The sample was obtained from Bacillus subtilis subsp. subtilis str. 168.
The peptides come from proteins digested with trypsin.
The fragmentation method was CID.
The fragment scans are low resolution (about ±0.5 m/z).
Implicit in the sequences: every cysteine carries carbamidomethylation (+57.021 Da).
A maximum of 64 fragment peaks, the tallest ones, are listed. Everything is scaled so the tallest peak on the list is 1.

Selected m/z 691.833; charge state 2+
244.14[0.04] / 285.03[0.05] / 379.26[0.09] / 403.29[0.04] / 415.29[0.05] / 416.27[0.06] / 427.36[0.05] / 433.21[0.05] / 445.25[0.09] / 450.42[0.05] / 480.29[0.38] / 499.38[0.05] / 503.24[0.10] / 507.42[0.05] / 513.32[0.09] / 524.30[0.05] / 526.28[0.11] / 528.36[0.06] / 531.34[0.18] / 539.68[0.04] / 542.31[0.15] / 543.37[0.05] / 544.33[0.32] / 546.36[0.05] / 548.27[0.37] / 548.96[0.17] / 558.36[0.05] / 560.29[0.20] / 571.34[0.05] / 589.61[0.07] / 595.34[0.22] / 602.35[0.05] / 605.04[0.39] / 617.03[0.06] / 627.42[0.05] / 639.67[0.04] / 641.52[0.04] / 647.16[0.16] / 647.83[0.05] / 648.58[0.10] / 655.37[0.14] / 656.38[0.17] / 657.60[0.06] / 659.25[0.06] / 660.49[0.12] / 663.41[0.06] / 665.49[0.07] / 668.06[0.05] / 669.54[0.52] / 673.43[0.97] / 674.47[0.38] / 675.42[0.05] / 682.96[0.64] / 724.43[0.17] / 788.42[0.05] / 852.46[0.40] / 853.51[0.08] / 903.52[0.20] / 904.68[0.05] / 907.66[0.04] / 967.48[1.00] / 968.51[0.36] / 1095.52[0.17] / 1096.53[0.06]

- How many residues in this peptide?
  Residues: 12.

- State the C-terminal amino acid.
  R = arginine.

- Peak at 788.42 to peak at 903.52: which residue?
  The gap equals 115.10 and corresponds to aspartate (D), which has a residue mass of 115.03.

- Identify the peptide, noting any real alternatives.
  SSLKDQEDTFGR
Confidence: firm, 99%
Lower-ranked matches: none

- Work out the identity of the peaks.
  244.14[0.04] ? / 285.03[0.05] ? / 379.26[0.09] y3 / 403.29[0.04] ? / 415.29[0.05] ? / 416.27[0.06] b4 / 427.36[0.05] ? / 433.21[0.05] ? / 445.25[0.09] ? / 450.42[0.05] ? / 480.29[0.38] y4 / 499.38[0.05] ? / 503.24[0.10] ? / 507.42[0.05] ? / 513.32[0.09] b5-H2O / 524.30[0.05] ? / 526.28[0.11] ? / 528.36[0.06] ? / 531.34[0.18] b5 / 539.68[0.04] ? / 542.31[0.15] ? / 543.37[0.05] ? / 544.33[0.32] ? / 546.36[0.05] ? / 548.27[0.37] y9++ / 548.96[0.17] ? / 558.36[0.05] ? / 560.29[0.20] ? / 571.34[0.05] ? / 589.61[0.07] ? / 595.34[0.22] y5 / 602.35[0.05] ? / 605.04[0.39] y10++ or b11++ / 617.03[0.06] ? / 627.42[0.05] ? / 639.67[0.04] ? / 641.52[0.04] b6-H2O / 647.16[0.16] ? / 647.83[0.05] ? / 648.58[0.10] y11++ / 655.37[0.14] ? / 656.38[0.17] ? / 657.60[0.06] ? / 659.25[0.06] b6 / 660.49[0.12] ? / 663.41[0.06] ? / 665.49[0.07] ? / 668.06[0.05] ? / 669.54[0.52] ? / 673.43[0.97] ? / 674.47[0.38] ? / 675.42[0.05] ? / 682.96[0.64] prec-H2O++ / 724.43[0.17] y6 / 788.42[0.05] b7 / 852.46[0.40] y7 / 853.51[0.08] y7 iso1 / 903.52[0.20] b8 / 904.68[0.05] b8 iso1 / 907.66[0.04] ? / 967.48[1.00] y8 / 968.51[0.36] y8 iso1 / 1095.52[0.17] y9 / 1096.53[0.06] y9 iso1